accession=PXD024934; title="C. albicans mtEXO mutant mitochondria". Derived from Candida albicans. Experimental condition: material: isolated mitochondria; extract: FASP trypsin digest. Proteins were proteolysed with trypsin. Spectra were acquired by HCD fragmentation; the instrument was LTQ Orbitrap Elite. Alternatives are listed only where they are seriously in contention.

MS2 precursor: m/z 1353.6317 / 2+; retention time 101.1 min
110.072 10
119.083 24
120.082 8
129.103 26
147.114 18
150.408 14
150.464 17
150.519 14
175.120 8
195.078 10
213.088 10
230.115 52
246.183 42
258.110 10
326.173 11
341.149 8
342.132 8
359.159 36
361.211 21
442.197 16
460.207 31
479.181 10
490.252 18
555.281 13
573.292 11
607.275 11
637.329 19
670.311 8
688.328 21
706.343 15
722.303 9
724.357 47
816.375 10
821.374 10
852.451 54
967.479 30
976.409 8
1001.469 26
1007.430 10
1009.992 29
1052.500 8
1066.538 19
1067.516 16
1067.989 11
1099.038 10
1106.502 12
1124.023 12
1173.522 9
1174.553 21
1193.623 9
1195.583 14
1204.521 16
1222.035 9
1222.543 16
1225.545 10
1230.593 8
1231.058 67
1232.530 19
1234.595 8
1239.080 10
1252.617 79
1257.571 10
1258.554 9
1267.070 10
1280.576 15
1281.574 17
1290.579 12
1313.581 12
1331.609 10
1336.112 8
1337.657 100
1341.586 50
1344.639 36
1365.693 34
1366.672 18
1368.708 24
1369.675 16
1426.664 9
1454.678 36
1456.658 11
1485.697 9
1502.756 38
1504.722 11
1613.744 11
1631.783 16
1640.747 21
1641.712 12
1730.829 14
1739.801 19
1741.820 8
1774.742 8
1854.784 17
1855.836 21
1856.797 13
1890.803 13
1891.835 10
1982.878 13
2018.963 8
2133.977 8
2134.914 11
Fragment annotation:
- y1+, 147.114
- y2+, 246.183
- y3+, 361.211
- y4+, 490.252
- y5+, 637.329
- y6+, 724.357
- y7+, 852.451
- y8+, 967.479
- y9+, 1066.538
- y10+, 1195.583
- y11+, 1252.617
- y12+, 1365.693
- y13+, 1502.756
- y14+, 1631.783
- y15+, 1730.829
- y17+, 2018.963
- y17++, 1009.992
- y18+, 2133.977
- y18++, 1067.516
- y19++, 1124.023
- y20++, 1174.553
- y21++, 1239.080
- b2+, 230.115
- b3+, 359.159
- b4+, 460.207
- b5+, 573.292
- b6+, 688.328
- b7+, 816.375
- b8+, 976.409
- b10+, 1204.521
- b11+, 1341.586
- b12+, 1454.678
- b14+, 1640.747
- b15+, 1739.801
- b16+, 1854.784
- b17+, 1982.878
- b20++, 1173.522
- b21++, 1231.058
- b22++, 1280.576
- y1-H2O+, 129.103
- y6-H2O+, 706.343
- y11-H2O+, 1234.595
- y13-NH3+, 1485.697
- y17-NH3++, 1001.469
- y21-NH3++, 1230.593
- b2-NH3+, 213.088
- b3-H2O+, 341.149
- b3-NH3+, 342.132
- b4-H2O+, 442.197
- b5-H2O+, 555.281
- b6-H2O+, 670.311
- b21-H2O++, 1222.035
- b21-NH3++, 1222.543
- a11+, 1313.581
- a12+, 1426.664
- prec-H2O++, 1344.639
- internal QE, 258.110
- internal SFED, 479.181
- Imm-H, 110.072
- Imm-F, 120.082
Proposed sequence: TQETLDQC[Carbamidomethyl]VEHIGEVDKSFEDVK
Estimated confidence: fairly high
Modified residues: carbamidomethylation on C8 | Precursor error: -0.1 ppm | Matched intensity: 69% | Backbone bonds with an ion: 21 of 22 | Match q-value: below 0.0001 | Protein: Succinate dehydrogenase [ubiquinone] flavoprotein subunit, mitochondrial (SDH12, Q5A1E8) | Residues: 522-544 | Observed mass: 2705.249 Da | Residues the ladder does not order: T1-Q2